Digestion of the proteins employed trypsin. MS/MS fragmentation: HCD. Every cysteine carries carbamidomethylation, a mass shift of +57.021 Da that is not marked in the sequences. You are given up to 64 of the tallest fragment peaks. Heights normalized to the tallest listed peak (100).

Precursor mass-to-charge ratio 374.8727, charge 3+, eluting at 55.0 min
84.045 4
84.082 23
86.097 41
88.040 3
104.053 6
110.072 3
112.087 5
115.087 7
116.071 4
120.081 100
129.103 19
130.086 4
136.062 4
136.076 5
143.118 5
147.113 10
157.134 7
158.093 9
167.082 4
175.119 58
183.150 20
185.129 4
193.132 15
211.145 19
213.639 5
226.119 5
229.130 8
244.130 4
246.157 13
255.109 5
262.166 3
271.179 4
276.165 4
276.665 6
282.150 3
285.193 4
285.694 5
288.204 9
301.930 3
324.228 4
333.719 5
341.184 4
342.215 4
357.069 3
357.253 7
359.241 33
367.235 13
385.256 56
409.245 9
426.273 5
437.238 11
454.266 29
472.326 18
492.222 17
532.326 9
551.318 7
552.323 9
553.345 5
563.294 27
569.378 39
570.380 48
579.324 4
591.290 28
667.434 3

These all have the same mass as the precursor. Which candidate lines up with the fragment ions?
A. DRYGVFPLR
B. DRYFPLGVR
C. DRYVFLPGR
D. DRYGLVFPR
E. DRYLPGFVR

A = DRYGVFPLR. Matched fragment ions of the b and y series: 7 for A, 2 for B, 1 for C, 2 for D and 1 for E.

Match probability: 98%
Matched peaks:
175.119: y1
288.204: y2
385.256: y3
193.132: y3(2+)
532.326: y4
492.222: b4
591.290: b5
158.093: y1-17
271.179: y2-17
255.109: b2-17
88.040: a1
563.294: a5
183.150: internal-PL-28
211.145: internal-PL
86.097: Imm-L/I
112.087: Imm-R-17
120.081: Imm-F
136.076: Imm-Y
Probable co-eluting peptide: DKPLPPLLAR (3+, m/z 373.90): b2 244.130, y2 246.157, b3 341.184, y3 359.241, b4 454.266, y4 472.326, b5 551.318, y5 569.378